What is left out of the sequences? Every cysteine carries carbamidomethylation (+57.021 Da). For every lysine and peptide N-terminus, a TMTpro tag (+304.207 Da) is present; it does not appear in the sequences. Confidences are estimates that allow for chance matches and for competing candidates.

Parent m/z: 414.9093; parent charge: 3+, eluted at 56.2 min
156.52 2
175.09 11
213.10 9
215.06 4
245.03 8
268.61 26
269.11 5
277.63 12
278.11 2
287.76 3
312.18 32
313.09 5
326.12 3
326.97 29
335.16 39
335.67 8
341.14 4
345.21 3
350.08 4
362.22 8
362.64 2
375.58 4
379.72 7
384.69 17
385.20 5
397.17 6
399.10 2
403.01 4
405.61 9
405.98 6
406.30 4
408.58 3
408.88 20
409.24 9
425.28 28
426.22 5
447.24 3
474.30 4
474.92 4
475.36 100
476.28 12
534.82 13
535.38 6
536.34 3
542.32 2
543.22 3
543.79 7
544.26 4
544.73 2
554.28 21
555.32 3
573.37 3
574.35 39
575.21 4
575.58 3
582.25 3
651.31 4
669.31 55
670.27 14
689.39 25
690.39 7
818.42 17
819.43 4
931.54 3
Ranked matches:
  GLVDELHR (99%)
Modified residues: only the fixed ones | Theoretical neutral mass: 1241.7053 Da | Precursor mass error: +0.6 ppm | Intensity explained: 75% | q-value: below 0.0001 | Taxon: Streptomyces formicae
Fragment annotation:
156.52 2 none
175.09 11 y(1)
213.10 9 y(3)(2+)
215.06 4 none
245.03 8 none
268.61 26 y(4)-H2O(2+)
269.11 5 none
277.63 12 y(4)(2+)
278.11 2 none
287.76 3 none
312.18 32 y(2)
313.09 5 none
326.12 3 none
326.97 29 none
335.16 39 y(5)(2+)
335.67 8 none
341.14 4 none
345.21 3 b(4)(2+)
350.08 4 none
362.22 8 b(1)
362.64 2 none
375.58 4 none
379.72 7 none
384.69 17 y(6)(2+)
385.20 5 none
397.17 6 none
399.10 2 none
403.01 4 none
405.61 9 none
405.98 6 none
406.30 4 none
408.58 3 none
408.88 20 parent-H2O(3+)
409.24 9 none
425.28 28 y(3)
426.22 5 y(3) M+1
447.24 3 a(2)
474.30 4 none
474.92 4 none
475.36 100 b(2)
476.28 12 b(2) M+1
534.82 13 b(7)(2+)
535.38 6 none
536.34 3 none
542.32 2 none
543.22 3 none
543.79 7 none
544.26 4 none
544.73 2 none
554.28 21 y(4)
555.32 3 y(4) M+1
573.37 3 none
574.35 39 b(3)
575.21 4 b(3) M+1
575.58 3 none
582.25 3 none
651.31 4 y(5)-H2O
669.31 55 y(5)
670.27 14 y(5) M+1
689.39 25 b(4)
690.39 7 b(4) M+1
818.42 17 b(5)
819.43 4 b(5) M+1
931.54 3 b(6)

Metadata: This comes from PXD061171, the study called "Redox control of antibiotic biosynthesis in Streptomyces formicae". Sample species: Streptomyces formicae. Experimental condition: material: whole-cell biomass; medium: SFM agar; time: 5 days growth. Digested with trypsin. For these measurements the instrument was Orbitrap Eclipse and fragmentation was done by CID. Fragment m/z values are accurate only to about 0.5.